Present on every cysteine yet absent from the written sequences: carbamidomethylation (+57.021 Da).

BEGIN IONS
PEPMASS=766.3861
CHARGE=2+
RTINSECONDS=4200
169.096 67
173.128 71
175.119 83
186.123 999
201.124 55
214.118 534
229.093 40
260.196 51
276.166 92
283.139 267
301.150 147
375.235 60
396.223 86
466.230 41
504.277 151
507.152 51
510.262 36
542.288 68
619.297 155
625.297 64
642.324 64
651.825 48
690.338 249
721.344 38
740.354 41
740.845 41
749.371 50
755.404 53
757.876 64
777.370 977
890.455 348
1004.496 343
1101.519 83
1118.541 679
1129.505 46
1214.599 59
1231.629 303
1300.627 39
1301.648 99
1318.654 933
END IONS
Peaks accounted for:
ion	m/z
y1 +R	175.119
y2 +T	276.166
y3 +V	375.235
y4 +E	504.277
y5 +D	619.297
y6 +A	690.338
y7 +S	777.370
y8 +L	890.455
y9 +N	1004.496
y10 +N	1118.541
y11 +L	1231.629
y12 +S	1318.654
b2 +NV	214.118
b3 +S	301.150
b6 +LNN	642.324
b7 +L	755.404
y10-NH3	1101.519
y11-NH3	1214.599
b3-H2O	283.139
b4-H2O	396.223
b5-H2O	510.262
b6-NH3	625.297
a2	186.123
parent-NH3^2+	757.876
internal SL-CO	173.128
internal SL	201.124
internal NN	229.093
Best candidate: NVSLNNLSADEVTR
ID confidence: firm, 99%
Next best: nothing close
Calculated monoisotopic mass: 1530.7638 Da
Mass error: -4.0 ppm
Intensity explained: 91%
Bonds covered: 12 of 13
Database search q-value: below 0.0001
From protein: NADH dehydrogenase [ubiquinone] 1 alpha subcomplex subunit 2 (Ndufa2, G3I592)
Protein positions: 76-89
Observed mass: 1530.758 Da
Order not shown by the fragments: N1-V2

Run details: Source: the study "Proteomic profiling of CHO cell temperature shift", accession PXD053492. In terms of species, the sample is from Cricetulus griseus. Experimental condition: strain: CHO-K1 (monoclonal antibody producing); material: cells; medium: SFM-II; treatment: temperature shift to 31 °C. The digest was prepared with trypsin. How were the spectra acquired? On Orbitrap Eclipse, using HCD.